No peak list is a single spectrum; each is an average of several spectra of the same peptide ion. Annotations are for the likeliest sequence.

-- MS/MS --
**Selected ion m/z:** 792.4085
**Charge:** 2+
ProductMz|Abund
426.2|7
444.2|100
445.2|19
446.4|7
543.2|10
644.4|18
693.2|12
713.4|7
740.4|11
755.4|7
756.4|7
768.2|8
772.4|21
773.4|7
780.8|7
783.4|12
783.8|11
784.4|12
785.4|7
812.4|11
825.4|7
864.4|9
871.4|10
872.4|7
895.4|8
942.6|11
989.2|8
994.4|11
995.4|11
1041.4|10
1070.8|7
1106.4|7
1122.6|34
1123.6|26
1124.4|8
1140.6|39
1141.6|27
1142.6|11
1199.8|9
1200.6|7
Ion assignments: y4-H2O = 426.2, y4 = 444.2, y4 M+1 = 445.2, y5 = 543.2, y6 = 644.4, b7 = 713.4, y7-NH3 = 755.4, y7 = 772.4, y7 M+1 = 773.4, p-H2O++ = 783.4, b8 = 812.4, y8 = 871.4, y8 M+1 = 872.4, y9 = 942.6, b10 = 1041.4, y10 = 1070.8, b11-H2O = 1122.6, b11 = 1140.6, b11 M+1 = 1141.6, y11 = 1199.8
Candidates:
* GPMVEQAVQTVPAEK (prob. 99%)
Mods: none; Bond coverage: 8 of 14

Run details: Biological source: Danio rerio. Fragmentation = CID. Fragment m/z values are accurate only to about 0.5.